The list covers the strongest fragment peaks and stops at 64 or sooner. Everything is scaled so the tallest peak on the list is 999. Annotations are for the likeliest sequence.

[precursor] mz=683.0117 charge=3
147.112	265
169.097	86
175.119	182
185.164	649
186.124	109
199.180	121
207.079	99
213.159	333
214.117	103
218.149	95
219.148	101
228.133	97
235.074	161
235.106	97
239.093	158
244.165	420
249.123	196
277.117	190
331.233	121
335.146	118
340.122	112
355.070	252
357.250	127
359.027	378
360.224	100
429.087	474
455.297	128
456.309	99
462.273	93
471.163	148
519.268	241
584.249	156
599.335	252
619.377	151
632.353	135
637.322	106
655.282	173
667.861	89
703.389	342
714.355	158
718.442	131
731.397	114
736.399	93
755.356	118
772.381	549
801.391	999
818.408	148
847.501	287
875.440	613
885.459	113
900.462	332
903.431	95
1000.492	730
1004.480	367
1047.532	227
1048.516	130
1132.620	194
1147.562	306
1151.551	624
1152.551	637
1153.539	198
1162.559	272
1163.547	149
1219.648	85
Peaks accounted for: 147.112 y1 +K; 218.149 y2 +A; 331.233 y3 +L; 462.273 y4 +M; 599.335 y5 +H; 714.355 y6 +D; 801.391 y7 +S; 900.462 y8 +V; 1047.532 y9 +F; 1162.559 y10 +D; 903.431 y16²⁺; 455.297 b4; 772.381 b7 +SDD; 885.459 b8 +I; 1000.492 b9 +D; 1147.562 b10 +F; 219.148 b4-H2O²⁺; 755.356 b7-NH3; 340.122 internal SDH; 471.163 internal SDHM
Matches:
1) KLNVSDDIDFVSDHMLAK, probability 99%
Formula: C89H143N23O30S | Calculated mass: 2046.0092 Da | Precursor mass error: +2.0 ppm | Matched intensity: 35% | Backbone bonds with an ion: 13 of 17 | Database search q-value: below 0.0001 | From protein: Cytochrome P450 of bacillaene metabolism (BATR1942_06420, A0ABN3ZBQ5) | Location: 77-94 | Measured neutral mass: 2046.013 Da
Probable second peptide in the scan: VIFEGDALAIC[Carbamidomethyl]R [z=2] - 175.119 y1; 213.159 b2; 360.224 b3; 519.268 y4; 632.353 y5; 703.389 y6; 875.440 y8; 1004.480 y9; 1151.551 y10

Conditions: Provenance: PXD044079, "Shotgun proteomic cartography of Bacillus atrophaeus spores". Sample source (organism): Bacillus atrophaeus ATCC 9372. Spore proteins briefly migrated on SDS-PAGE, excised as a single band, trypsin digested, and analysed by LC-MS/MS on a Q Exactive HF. Experimental condition: strain: ATCC 9372; material: spores; extract: SDS-PAGE single band, trypsin digest. The proteins were cleaved with trypsin. Measured on Q Exactive HF.